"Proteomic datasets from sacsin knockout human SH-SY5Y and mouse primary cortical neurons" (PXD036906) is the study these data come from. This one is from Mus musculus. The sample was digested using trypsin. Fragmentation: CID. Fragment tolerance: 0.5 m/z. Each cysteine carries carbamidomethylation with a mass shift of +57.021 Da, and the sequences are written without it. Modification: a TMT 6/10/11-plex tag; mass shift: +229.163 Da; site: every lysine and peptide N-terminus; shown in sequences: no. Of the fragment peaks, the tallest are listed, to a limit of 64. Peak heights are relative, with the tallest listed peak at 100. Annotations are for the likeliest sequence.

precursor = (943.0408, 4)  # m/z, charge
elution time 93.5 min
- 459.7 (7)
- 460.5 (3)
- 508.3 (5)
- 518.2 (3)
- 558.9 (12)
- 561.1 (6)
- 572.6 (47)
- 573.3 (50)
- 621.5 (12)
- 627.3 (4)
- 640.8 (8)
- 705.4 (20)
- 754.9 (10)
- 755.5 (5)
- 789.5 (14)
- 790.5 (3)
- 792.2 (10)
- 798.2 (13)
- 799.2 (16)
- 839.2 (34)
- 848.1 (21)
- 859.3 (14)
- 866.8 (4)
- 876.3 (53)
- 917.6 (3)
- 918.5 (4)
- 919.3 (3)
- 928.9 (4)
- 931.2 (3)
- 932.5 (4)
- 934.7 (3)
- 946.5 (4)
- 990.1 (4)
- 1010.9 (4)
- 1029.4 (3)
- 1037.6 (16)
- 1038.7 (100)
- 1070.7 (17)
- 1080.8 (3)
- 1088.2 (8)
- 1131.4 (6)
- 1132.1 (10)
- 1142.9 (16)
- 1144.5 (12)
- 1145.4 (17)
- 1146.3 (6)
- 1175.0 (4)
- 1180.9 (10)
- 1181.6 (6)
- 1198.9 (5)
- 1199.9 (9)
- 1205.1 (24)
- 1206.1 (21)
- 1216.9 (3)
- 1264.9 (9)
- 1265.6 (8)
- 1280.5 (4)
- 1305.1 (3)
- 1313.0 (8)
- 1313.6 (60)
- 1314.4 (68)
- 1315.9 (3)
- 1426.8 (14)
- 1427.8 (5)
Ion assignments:
- y4, 518.2
- y22++, 1131.4
- y23++ +V, 1180.9
- y25++ +PA, 1264.9
- y26++ +P, 1313.6
- y26+++, 876.3
- y29+++ +KPE, 1070.7
- b3 +DSE, 561.1
- b4 +K, 918.5
- b5++ +P, 508.3
- b6 +E, 1144.5
- b6++, 572.6
- b7++ +P, 621.5
- b9++ +PA, 705.4
- b12++ +VSV, 848.1
- b10++ or y22+++, 754.9
Matches: {"DSEKPEPPAVSVPVPVLLGNLSGPGLSRPFVR": 0.90}
PTMs: only the fixed ones | Calculated mass: 3768.1344 Da | Precursor error: -0.1 ppm | Matched intensity: 33% | Backbone bonds with an ion: 9 of 31 | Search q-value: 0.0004 | Neutral mass: 3768.134 Da | Order not fixed by the main ion series: D1-E3, P8-A9, S11-V12, P13-R28, P29-R32